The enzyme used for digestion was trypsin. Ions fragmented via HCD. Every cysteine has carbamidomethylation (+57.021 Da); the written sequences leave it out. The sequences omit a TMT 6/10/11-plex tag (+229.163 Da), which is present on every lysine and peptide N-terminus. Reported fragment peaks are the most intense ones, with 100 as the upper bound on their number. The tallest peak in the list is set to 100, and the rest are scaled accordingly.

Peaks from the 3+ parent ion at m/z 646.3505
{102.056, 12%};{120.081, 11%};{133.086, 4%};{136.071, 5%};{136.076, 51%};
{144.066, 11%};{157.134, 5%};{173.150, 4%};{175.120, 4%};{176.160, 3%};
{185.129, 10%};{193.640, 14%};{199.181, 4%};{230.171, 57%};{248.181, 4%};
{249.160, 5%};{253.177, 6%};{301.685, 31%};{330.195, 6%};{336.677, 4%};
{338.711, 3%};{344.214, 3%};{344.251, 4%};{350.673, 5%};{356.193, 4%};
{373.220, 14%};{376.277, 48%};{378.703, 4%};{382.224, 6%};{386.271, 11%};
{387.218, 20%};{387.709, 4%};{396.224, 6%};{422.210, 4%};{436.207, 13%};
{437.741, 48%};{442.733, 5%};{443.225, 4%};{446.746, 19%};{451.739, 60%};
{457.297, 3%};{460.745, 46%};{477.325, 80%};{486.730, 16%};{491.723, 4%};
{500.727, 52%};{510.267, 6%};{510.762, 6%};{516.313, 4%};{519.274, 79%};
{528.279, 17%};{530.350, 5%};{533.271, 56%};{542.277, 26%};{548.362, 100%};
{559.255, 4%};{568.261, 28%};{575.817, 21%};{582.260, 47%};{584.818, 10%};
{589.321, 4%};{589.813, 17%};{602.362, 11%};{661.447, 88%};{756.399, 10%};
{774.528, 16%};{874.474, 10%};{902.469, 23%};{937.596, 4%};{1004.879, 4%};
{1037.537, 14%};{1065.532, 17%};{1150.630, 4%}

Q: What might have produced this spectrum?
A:
#1 RFS(+79.97)GNEYILATK [very high, 99%]

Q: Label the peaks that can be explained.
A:
* 376.277 = y1 +K
* 477.325 = y2 +T
* 548.362 = y3 +A
* 661.447 = y4 +L
* 774.528 = y5 +I
* 937.596 = y6 +Y
* 386.271 = b1 +R
* 193.640 = b1²⁺
* 350.673 = b3²⁺ +FS(+79.97)
* 436.207 = b5²⁺ +GN
* 500.727 = b6²⁺ +E
* 582.260 = b7²⁺ +Y
* 530.350 = y3-H2O
* 516.313 = b2-NH3
* 602.362 = b3-H3PO4
* 301.685 = b3-H3PO4²⁺
* 330.195 = b4-H3PO4²⁺
* 387.218 = b5-H3PO4²⁺
* 902.469 = b6-H3PO4
* 451.739 = b6-H3PO4²⁺
* 491.723 = b6-H2O²⁺
* 1065.532 = b7-H3PO4
* 533.271 = b7-H3PO4²⁺
* 589.813 = b8-H3PO4²⁺
* 157.134 = internal LA-CO
* 185.129 = internal LA
* 102.056 = imm. E
* 120.081 = imm. F
* 136.076 = imm. Y
* 230.171 = cleaved tag

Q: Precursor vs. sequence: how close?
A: The calculated m/z equals 646.3481; accordingly, the error equals +3.7 ppm.